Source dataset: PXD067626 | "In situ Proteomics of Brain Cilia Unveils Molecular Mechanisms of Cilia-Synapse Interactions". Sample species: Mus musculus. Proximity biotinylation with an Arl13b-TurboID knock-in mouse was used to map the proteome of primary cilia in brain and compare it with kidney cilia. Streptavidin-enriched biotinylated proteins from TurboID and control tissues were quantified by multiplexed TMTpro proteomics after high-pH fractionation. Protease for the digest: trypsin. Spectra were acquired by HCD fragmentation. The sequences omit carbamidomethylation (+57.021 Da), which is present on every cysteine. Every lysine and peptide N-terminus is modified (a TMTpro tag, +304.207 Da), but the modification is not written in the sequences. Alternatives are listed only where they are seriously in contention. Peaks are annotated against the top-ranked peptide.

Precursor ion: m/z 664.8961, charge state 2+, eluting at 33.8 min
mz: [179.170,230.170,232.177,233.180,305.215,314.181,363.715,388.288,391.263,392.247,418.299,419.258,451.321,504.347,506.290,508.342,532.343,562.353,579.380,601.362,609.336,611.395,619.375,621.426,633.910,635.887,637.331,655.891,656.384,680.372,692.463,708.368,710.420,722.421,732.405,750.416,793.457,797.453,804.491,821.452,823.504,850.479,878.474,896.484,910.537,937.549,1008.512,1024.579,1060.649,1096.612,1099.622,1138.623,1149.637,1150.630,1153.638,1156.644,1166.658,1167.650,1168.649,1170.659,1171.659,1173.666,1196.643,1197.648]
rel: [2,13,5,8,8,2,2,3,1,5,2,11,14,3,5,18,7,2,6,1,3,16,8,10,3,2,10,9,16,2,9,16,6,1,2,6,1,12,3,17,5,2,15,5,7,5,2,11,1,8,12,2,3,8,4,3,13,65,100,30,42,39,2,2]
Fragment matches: whole tag = 305.215 | b1 = 392.247 | y1 = 451.321 | b2 = 506.290 | y2 = 508.342 | a3 = 609.336 | y3 = 621.426 | b3 = 637.331 | parent-18^2 = 655.891 | parent-17^2 = 656.384 | a4 = 680.372 | y4 = 692.463 | b4 = 708.368 | a5 = 793.457 | b5 = 821.452 | y5 = 823.504 | a6 = 850.479 | b6 = 878.474 | y6 = 937.549
Peptide call: SNMALGK
How sure: 0.99
Monoisotopic mass: 1327.7779 Da | Mass error: -0.2 ppm | Explained intensity: 26% | Bonds covered: 6 of 6 | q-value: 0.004 | Protein match: Serine/threonine-protein phosphatase 5 (Ppp5c, Q60676) | Residues: 105-111 | Precursor neutral mass: 1327.778 Da | Specificity: one end was not made by the enzyme